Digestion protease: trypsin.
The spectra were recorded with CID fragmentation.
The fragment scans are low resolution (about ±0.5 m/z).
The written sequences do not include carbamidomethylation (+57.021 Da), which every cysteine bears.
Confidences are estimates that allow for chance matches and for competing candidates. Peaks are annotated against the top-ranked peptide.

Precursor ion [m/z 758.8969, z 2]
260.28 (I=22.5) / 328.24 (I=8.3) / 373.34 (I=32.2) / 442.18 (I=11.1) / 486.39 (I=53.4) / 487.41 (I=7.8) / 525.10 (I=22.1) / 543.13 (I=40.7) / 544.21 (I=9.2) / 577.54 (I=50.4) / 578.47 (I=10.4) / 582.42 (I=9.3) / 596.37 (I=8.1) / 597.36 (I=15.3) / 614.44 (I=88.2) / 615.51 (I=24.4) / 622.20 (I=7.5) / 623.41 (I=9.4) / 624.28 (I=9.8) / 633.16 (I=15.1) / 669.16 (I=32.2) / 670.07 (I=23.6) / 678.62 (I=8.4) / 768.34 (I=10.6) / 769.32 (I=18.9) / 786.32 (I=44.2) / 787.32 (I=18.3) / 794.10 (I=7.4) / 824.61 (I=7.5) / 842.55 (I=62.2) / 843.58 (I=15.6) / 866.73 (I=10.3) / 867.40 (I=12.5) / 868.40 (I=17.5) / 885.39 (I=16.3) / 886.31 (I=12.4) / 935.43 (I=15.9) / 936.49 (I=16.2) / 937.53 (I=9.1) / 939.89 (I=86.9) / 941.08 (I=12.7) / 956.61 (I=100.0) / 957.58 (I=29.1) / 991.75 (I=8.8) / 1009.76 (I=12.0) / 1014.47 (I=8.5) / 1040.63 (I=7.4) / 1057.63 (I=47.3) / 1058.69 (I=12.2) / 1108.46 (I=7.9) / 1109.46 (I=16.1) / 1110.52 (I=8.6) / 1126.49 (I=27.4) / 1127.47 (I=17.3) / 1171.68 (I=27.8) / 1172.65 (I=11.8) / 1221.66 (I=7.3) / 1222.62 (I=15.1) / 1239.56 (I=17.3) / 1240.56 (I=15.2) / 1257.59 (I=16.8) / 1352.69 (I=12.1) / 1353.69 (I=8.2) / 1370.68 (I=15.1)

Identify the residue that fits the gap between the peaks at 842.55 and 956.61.
The interval measures 114.06 and matches asparagine (N), residue mass 114.04.

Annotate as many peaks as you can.
260.28 [y2] | 373.34 [y3] | 486.39 [y4] | 614.44 [y5] | 842.55 [y7] | 956.61 [y8] | 1057.63 [y9] | 1171.68 [y10] | 1257.59 [b11] | 1370.68 [b12] | 596.37 [y5-H2O] | 824.61 [y7-H2O] | 1040.63 [y9-NH3] | 577.54 [y10-H2O++] | 442.18 [b4-H2O] | 543.13 [b5-H2O] | 786.32 [b7-H2O] | 885.39 [b8-H2O] | 1014.47 [b9-NH3] | 1126.49 [b10-H2O] | 1239.56 [b11-H2O] | 1352.69 [b12-H2O] | 487.41 [y4 isotope] | 615.51 [y5 isotope] | 843.58 [y7 isotope] | 957.58 [y8 isotope] | 1058.69 [y9 isotope] | 1172.65 [y10 isotope]

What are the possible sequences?
ESENTNEVQLLLK, high, 99%